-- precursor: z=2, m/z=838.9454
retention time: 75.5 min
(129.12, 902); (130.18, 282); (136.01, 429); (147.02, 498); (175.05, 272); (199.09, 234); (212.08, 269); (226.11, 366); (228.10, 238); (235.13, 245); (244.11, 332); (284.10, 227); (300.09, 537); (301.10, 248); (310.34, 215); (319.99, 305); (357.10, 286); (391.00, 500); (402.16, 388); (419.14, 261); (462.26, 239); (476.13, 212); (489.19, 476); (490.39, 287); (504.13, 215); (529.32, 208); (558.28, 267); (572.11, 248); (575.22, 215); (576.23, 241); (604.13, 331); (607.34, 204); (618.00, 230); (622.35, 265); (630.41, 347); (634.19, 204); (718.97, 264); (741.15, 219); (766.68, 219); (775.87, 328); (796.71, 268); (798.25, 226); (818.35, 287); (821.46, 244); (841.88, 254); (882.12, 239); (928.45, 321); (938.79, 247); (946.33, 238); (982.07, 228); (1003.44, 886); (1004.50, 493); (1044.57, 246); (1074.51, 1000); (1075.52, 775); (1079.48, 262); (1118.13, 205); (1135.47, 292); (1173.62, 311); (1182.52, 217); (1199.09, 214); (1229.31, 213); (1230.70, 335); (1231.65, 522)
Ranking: {"LADFGVAGQLTDTQIK": "fairly confident, 95%", "IADFGVAGQLTDTQIK": "doubtful, 5%"}
Mods: none; Precursor error: -1.1 ppm; Backbone bonds with an ion: 10 of 15; Measured neutral mass: 1675.876 Da; Residues the ladder does not order: L1-D3, L10-T11, T13-I15
Ion assignments (top candidate): 129.12 -> y1-H2O, 147.02 -> y1, 300.09 -> b3, 419.14 -> a4, 476.13 -> a5, 489.19 -> y4, 504.13 -> b5, 575.22 -> a6, 604.13 -> y5, 818.35 -> y7, 946.33 -> y8, 1003.44 -> y9, 1004.50 -> y9 iso1, 1074.51 -> y10, 1075.52 -> y10 iso1, 1173.62 -> y11, 1230.70 -> y12

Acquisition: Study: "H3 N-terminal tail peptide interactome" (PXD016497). The sample under study is from Xenopus laevis. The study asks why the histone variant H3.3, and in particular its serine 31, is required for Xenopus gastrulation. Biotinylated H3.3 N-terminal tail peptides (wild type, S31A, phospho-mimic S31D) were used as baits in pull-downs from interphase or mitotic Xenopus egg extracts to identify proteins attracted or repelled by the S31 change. Conditions of this sample: material: egg extract; extract: biotinylated H3.3 N-terminal tail peptide pull-down, streptavidin beads. Proteolysis: trypsin. Which instrument and fragmentation? Orbitrap Fusion and HCD. The fragment scans are low resolution (about ±0.5 m/z).